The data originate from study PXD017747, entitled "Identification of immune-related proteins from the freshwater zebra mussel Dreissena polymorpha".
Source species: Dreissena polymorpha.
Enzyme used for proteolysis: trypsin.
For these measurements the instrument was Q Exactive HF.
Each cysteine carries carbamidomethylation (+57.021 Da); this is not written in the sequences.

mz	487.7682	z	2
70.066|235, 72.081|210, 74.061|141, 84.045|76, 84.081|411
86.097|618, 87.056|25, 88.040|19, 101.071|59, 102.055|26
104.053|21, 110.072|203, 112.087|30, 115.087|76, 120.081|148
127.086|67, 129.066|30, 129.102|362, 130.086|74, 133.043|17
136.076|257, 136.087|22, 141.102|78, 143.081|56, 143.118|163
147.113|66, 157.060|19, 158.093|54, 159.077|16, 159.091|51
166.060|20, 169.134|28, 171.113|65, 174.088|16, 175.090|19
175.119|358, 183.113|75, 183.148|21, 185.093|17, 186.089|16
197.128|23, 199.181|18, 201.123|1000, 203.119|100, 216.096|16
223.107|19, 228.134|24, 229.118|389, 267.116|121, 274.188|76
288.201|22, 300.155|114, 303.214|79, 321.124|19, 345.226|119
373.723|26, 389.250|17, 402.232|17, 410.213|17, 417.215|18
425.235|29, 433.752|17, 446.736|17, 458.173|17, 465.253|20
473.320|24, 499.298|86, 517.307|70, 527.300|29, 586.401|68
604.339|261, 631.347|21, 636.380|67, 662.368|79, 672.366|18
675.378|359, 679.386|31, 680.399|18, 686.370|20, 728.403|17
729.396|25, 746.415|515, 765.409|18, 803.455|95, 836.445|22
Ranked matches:
#1 DLAASQTLR (99%)
Modifications: none; Calculated monoisotopic mass: 973.5193 Da; Backbone bonds with an ion: 7 of 8; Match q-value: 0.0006; Source protein: Programmed cell death protein 10 dimerisation domain-containing protein (DPMN_132282, A0A9D4FRA2); Position in protein: 31-39; Taxon: Dreissena polymorpha; Stretches of unproven order: D1-L2
Ion assignments: T immonium = 74.061; Q-NH3 immonium = 84.045; L/I immonium = 86.097; a1 = 88.040; Q immonium = 101.071; R-NH3 immonium = 112.087; AA-CO internal = 115.087; AA internal = 143.081; y1-NH3 = 158.093; AS internal = 159.077; y1 = 175.119; a2 = 201.123; SQ internal = 216.096; b2 = 229.118; y2 = 288.201; b3 = 300.155; y3 = 389.250; y4-H2O = 499.298; y4 = 517.307; y5 = 604.339; y6 = 675.378; y7-H2O = 728.403; y7 = 746.415